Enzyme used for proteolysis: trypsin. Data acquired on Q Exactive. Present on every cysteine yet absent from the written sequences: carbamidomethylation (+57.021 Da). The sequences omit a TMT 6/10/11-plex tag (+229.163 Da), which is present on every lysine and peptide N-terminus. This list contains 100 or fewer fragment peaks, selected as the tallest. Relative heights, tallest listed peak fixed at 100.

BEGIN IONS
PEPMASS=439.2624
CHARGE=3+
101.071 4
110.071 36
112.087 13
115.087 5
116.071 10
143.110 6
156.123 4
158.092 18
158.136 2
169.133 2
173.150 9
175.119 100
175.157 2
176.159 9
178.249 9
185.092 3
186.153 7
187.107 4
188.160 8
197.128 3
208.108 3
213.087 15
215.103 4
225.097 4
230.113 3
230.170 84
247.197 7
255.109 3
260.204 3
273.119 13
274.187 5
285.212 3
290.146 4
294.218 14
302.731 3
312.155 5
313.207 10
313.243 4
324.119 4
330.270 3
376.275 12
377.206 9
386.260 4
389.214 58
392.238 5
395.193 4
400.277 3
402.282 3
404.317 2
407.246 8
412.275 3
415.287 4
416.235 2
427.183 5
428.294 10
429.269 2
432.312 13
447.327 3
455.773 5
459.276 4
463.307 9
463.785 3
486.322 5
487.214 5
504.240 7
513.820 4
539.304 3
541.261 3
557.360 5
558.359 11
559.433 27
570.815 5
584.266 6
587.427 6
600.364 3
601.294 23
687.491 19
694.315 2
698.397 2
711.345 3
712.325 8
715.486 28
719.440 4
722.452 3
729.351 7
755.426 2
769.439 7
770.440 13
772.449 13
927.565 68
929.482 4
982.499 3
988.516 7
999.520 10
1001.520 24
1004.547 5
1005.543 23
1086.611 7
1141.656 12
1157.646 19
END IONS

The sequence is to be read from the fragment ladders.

The 3+ precursor at m/z 439.2624 corresponds to a neutral mass of 1314.765 Da.

y fragments, read from the C-terminus, starting with one water and one proton (19.018):
y1 175.119: +156.101 = R
y2 290.146: +115.027 = D
y3 389.214: +99.068 = V
y4 504.240: +115.026 = D
y5 601.294: +97.054 = P
y6 729.351: +128.057 = Q
Last y ion to MH+: 586.42 = K(+229.16) with the terminal +229.16

b series | from N-terminus | start H+ (1.007):
b1 587.427: +586.420 = K(+229.16) with the terminal +229.16
b2 715.486: +128.059 = Q
b4 927.565: +212.079 = a gap (could be D + P, in either order)
b6 1141.656: +214.091 = a gap (could be D + V, in either order)
The last b ion falls 156.11 short of MH+ minus water, which corresponds to R

The peptide comes out as KQPDVDR, calculated mass 1314.766 Da.

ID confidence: confident, 99%
Labelled peaks: 101.071 -> immonium Q, 112.087 -> immonium R-NH3, 158.092 -> y1-NH3, 175.119 -> y1, 185.092 -> PD-CO internal, 187.107 -> DV-CO internal, 213.087 -> PD internal, 215.103 -> DV internal, 230.170 -> cleaved tag, 273.119 -> y2-NH3, 290.146 -> y2, 294.218 -> b1^2, 312.155 -> PDV internal, 389.214 -> y3, 427.183 -> PDVD internal, 455.773 -> b4-NH3^2, 487.214 -> y4-NH3, 504.240 -> y4, 513.820 -> b5^2, 559.433 -> a1, 584.266 -> y5-NH3, 587.427 -> b1, 601.294 -> y5, 687.491 -> a2, 711.345 -> y6-H2O, 712.325 -> y6-NH3, 715.486 -> b2, 729.351 -> y6, 927.565 -> b4, 1141.656 -> b6